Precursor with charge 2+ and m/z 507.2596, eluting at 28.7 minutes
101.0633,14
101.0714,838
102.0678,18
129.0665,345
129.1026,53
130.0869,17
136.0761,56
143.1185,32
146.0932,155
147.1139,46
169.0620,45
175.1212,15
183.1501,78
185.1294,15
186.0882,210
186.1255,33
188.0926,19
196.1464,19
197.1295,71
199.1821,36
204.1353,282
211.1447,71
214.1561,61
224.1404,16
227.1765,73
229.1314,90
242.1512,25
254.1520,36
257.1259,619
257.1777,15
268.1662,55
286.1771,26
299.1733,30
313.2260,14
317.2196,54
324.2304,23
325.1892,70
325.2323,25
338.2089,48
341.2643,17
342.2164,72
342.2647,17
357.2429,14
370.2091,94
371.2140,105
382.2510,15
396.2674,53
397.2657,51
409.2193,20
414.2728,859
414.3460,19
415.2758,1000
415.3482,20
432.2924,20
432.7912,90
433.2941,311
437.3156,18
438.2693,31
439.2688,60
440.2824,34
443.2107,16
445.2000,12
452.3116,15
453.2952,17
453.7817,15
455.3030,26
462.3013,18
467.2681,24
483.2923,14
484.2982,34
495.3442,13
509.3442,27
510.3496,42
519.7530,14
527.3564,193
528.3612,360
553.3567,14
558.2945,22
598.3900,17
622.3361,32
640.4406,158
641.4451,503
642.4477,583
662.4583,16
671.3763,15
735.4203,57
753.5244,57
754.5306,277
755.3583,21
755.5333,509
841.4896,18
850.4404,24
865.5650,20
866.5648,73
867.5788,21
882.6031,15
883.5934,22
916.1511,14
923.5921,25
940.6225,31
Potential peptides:
- YDLNVSFR, 0.90
Modified residues: none
Precursor error: +6.8 ppm
Explained intensity: 2%
Backbone bonds with an ion: 5 of 7
Source protein: Chaperone protein DnaJ (dnaJ, A0A4P6HJZ5)
Location: 119-126
Explained peaks:
y6	735.4203
immonium Y	136.0761
y5	622.3361
y7	850.4404
y3	409.2193
y1	175.1212

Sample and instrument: Conditions of this sample: material: cells; genotype: wild type; treatment: electron donor: methanol; dose: 20 mM; medium: sulfate basal medium with cobalt and vitamin B12; time: mid-exponential phase. The enzyme used for digestion was trypsin. Instrument: Orbitrap Exploris 480 (fragmentation by HCD).